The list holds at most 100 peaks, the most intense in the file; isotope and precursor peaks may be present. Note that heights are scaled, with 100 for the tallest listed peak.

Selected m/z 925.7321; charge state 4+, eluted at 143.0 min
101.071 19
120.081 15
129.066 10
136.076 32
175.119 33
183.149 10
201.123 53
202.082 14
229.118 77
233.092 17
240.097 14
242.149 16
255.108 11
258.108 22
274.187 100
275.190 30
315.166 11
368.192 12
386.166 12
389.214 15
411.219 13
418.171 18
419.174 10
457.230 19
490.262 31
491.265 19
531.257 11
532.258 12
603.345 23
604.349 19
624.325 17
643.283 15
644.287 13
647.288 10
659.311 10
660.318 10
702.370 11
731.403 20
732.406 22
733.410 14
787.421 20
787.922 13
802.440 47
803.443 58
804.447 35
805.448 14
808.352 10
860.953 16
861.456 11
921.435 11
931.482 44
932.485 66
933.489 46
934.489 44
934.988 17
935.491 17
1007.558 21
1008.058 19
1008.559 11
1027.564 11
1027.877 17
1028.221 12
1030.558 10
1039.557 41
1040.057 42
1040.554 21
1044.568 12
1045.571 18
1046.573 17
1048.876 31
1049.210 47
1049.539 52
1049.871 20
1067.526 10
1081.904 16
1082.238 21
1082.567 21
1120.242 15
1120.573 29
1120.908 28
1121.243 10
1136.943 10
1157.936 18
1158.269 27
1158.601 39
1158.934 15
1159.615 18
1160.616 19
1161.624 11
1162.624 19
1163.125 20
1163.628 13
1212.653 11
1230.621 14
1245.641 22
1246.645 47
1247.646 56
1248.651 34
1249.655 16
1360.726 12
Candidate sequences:
  VELDVGGNLQDHVFVPIFFGLGVPITDITEM[Oxidation]RR (probable)
PTMs: oxidation on M31 | Calculated mass: 3698.9131 Da | Backbone bonds with an ion: 12 of 32 | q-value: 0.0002 | From protein: Glucose-methanol-choline oxidoreductase N-terminal domain-containing protein (110679627, A0A6I8U312) | Measured neutral mass: 3698.899 Da | Stretches of unproven order: V1-E2, G6-V13, F14-V15, P16-F18, G20-L21, G22-V23, P24-D27, I28-R32
Ion assignments: {"229.12": "b2+", "1247.65": "y10+", "201.12": "a2+", "1049.54": "y28+++ 13C2", "1049.21": "y28+++ 13C", "1040.06": "y18++ 13C", "1039.56": "y18++", "1158.60": "y31+++ 13C2", "1248.65": "y10+ 13C", "175.12": "y1+", "1048.88": "y28+++", "1120.57": "y30+++ 13C", "1120.91": "y30+++ 13C2", "1158.27": "y31+++ 13C", "1040.55": "y18++ 13C2", "1007.56": "y18-CH4SO++", "1082.57": "y29+++ 13C2", "1082.24": "y29+++ 13C", "787.42": "y14++", "1163.13": "y20++ 13C", "1049.87": "y28+++ 13C3", "1162.62": "y20++", "1008.06": "y18-CH4SO++ 13C", "101.07": "imm(Q)", "457.23": "b4+", "1157.94": "y31+++", "624.33": "y10++", "1249.66": "y10+ 13C2", "860.95": "y15++", "1081.90": "y29+++", "120.08": "imm(F)", "1158.93": "y31+++ 13C3", "1120.24": "y30+++", "1230.62": "y10-NH3+", "1163.63": "y20++ 13C2", "411.22": "y6++", "787.92": "y14++ 13C", "861.46": "y15++ 13C", "1008.56": "y18-CH4SO++ 13C2", "702.37": "y12++", "1121.24": "y30+++ 13C3"}

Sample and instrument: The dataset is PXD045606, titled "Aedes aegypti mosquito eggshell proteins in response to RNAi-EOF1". Source species: Aedes aegypti aegypti. The sample: material: eggshell from mature ovarian follicles; extract: 6 M guanidine hydrochloride extraction, gel band; time: 4 days after blood meal. The proteins underwent trypsin digestion. Tandem mass spectra were obtained on Q Exactive Plus.